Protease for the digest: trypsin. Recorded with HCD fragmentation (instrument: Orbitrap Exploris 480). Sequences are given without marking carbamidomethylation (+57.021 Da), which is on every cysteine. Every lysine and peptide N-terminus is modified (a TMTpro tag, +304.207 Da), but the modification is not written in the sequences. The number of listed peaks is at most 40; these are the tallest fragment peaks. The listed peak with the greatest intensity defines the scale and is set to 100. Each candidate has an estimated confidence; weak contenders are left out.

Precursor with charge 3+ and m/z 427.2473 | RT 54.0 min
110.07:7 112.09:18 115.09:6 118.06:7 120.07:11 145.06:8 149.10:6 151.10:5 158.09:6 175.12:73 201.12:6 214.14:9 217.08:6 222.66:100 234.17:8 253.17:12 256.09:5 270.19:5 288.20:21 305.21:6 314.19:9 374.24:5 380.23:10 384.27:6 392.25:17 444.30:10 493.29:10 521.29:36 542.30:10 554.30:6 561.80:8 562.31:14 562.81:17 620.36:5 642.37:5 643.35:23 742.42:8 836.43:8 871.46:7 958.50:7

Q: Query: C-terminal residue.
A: Arginine (R).

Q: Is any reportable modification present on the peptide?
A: No, nothing to report.

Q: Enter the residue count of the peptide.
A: A total of 8 residues.

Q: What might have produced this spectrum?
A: SEVTDLRR, probability 99%

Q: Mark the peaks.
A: {"175.12": "y1", "444.30": "y3", "222.66": "y3 2+", "380.23": "y6 2+", "392.25": "b1", "521.29": "b2", "620.36": "b3", "836.43": "b5", "158.09": "y1-NH3", "314.19": "y2-NH3", "214.14": "y3-NH3 2+", "542.30": "y4-NH3", "642.37": "y5-H2O", "643.35": "y5-NH3", "742.42": "y6-NH3", "871.46": "y7-NH3", "493.29": "a2", "201.12": "internal VT", "217.08": "internal TD", "270.19": "internal LR", "112.09": "immonium R-NH3", "305.21": "cleaved tag"}

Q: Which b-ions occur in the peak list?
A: b1, b2, b3 and b5.

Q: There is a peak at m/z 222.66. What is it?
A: m/z 222.66 is identified as y3 2+, representing the last 3 residues (LRR), charge 2+.